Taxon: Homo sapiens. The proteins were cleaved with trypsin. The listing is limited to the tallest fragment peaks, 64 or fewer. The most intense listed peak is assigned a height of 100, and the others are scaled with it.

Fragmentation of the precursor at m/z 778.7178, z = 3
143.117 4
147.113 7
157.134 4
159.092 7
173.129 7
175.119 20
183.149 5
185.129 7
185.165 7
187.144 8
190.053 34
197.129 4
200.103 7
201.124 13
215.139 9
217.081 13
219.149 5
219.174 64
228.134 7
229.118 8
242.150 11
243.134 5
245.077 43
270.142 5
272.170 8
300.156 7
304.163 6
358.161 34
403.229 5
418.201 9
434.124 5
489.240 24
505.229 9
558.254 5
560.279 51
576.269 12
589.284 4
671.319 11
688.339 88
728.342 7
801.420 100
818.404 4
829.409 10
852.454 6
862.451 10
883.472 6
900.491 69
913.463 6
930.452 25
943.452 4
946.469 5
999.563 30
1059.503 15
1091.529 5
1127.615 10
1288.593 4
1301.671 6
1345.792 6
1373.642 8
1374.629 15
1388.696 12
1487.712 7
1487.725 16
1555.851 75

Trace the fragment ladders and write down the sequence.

Precursor neutral mass is 2333.132 Da (m/z 778.7178, charge state 3+).

The y ladder begins at 19.018 (water plus a proton) and is read from the C-terminus:
y1 175.119: +156.101 = R
y2 304.163: +129.044 = E
y3 418.201: +114.038 = N
y4 489.240: +71.039 = A
y5 560.279: +71.039 = A
y6 688.339: +128.060 = Q
y7 801.420: +113.081 = L/I
y8 900.491: +99.071 = V
y9 999.563: +99.072 = V
y10 1127.615: +128.052 = Q
y12 1301.671: +174.056 = tentatively S + S
y13 1388.696: +87.025 = S
Difference between MH+ and the last y ion: 945.44 = a gap of unknown composition

The b series goes from the N-terminus, and its starting value is a proton (1.007):
b2 245.077: +244.070 = possibly D + E, or M(+15.99) + P
b3 358.161: +113.084 = L/I
b4 505.229: +147.068 = F
b5 576.269: +71.040 = A
b7 818.404: +242.135 = possibly E + L/I, or K + N
b8 946.469: +128.065 = Q

These steps get as far as {244.070}LFA{242.135}QS{174.056}QVVLQAANER, leaving the gaps open. L = Leu or Ile.

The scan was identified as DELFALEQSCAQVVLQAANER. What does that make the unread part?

- DE: calculated 244.070, observed 244.070
- LE: calculated 242.127, observed 242.135
- CA: calculated 174.046, observed 174.056
Whole peptide: calculated 2333.132 Da, measured 2333.132.

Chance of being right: 99%
Ions assigned:
| m/z | ion |
|---|---|
| 801.420 | y7 |
| 688.339 | y6 |
| 900.491 | y8 |
| 560.279 | y5 |
| 245.077 | b2 |
| 358.161 | b3 |
| 999.563 | y9 |
| 489.240 | y4 |
| 175.119 | y1 |
| 217.081 | a2 |
| 1388.696 | y13 |
| 576.269 | b5 |
| 242.150 | LQ internal |
| 671.319 | y6-NH3 |
| 1127.615 | y10 |
| 505.229 | b4 |
| 418.201 | y3 |
| 215.139 | EL-CO internal |
| 200.103 | AQ internal |
| 228.134 | QV internal |
| 185.129 | AL internal |
| 1301.671 | y12 |
| 304.163 | y2 |
| 883.472 | y8-NH3 |
| 243.134 | EL internal |
| 946.469 | b8 |
| 558.254 | b5-H2O |
| 818.404 | b7 |
| 157.134 | AL-CO internal |